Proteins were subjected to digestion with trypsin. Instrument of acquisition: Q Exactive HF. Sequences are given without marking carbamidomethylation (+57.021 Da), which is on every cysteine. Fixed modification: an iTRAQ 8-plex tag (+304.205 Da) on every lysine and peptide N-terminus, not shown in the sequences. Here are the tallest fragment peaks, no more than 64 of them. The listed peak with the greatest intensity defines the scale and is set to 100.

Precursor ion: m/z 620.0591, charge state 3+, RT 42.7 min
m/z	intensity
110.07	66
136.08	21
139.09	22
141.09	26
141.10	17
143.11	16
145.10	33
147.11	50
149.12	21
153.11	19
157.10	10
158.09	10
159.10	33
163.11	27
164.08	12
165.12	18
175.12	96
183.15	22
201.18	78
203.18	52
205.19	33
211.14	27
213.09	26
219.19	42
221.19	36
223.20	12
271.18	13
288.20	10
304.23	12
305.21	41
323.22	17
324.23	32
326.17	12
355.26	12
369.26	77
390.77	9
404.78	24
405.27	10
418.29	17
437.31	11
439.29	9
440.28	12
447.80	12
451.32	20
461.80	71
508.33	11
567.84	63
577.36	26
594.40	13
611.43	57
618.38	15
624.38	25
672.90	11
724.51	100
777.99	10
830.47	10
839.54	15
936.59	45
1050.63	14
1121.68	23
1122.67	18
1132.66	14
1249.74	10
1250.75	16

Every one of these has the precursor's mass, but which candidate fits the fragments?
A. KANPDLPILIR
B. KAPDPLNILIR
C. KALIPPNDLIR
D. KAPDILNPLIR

A

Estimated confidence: very strong
Ion assignments: 158.09 -> y(1)-NH3, 175.12 -> y(1), 271.18 -> y(2)-NH3, 288.20 -> y(2), 324.23 -> int. LPI, 326.17 -> int. PDL, 369.26 -> b(1)++, 404.78 -> b(2)++, 437.31 -> int. LPIL, 461.80 -> b(3)++, 567.84 -> b(5)++, 594.40 -> y(5)-NH3, 611.43 -> y(5), 624.38 -> b(6)++, 672.90 -> b(7)++, 724.51 -> y(6), 839.54 -> y(7), 936.59 -> y(8), 1050.63 -> y(9), 1121.68 -> y(10)